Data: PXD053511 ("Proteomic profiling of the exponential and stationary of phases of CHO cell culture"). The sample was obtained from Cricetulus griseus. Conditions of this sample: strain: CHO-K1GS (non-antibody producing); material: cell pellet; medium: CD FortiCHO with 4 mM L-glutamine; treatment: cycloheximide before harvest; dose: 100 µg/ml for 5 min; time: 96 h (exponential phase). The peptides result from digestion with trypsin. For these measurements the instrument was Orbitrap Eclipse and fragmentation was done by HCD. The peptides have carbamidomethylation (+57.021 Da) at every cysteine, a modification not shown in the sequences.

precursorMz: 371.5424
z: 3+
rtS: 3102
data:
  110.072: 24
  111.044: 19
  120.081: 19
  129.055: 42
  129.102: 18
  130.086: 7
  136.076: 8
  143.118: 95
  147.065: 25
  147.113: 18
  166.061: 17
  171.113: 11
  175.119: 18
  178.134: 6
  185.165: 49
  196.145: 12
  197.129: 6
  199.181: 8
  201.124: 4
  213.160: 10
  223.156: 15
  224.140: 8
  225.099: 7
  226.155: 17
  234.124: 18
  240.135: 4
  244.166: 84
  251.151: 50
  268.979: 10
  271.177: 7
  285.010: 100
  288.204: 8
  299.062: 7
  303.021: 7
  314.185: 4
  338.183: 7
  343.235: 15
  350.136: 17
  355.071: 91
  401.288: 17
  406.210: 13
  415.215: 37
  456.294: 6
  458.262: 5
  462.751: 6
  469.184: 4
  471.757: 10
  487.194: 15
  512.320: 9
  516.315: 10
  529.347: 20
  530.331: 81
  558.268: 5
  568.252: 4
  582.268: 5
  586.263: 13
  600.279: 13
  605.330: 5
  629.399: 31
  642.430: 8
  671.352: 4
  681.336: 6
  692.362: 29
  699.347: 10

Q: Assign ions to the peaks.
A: 147.113 is y1 +K, 244.166 is y2 +P, 343.235 is y3 +V, 458.262 is y4 +D, 605.330 is y5 +F, 692.362 is y6 +S, 415.215 is y7²⁺ +H, 471.757 is y8²⁺ +L, 171.113 is b2 +GL, 129.102 is y1-H2O, 130.086 is y1-NH3, 226.155 is y2-H2O, 406.210 is y7-H2O²⁺, 462.751 is y8-H2O²⁺, 143.118 is a2, 338.183 is int LHS, 350.136 is int SFD, 487.194 is int HSFD, 110.072 is immonium H, 120.081 is immonium F

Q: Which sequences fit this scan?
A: GLLHSFDVPK (0.99)

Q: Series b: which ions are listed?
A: b2.

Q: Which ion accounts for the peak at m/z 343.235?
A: m/z 343.235 is identified as y3, representing the last 3 residues (VPK), charge 1+.

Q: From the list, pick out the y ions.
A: y1, y2, y3, y4, y5, y6, y7 and y8.

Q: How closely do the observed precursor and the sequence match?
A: The m/z calculates to 371.5415, so the error is +2.5 ppm.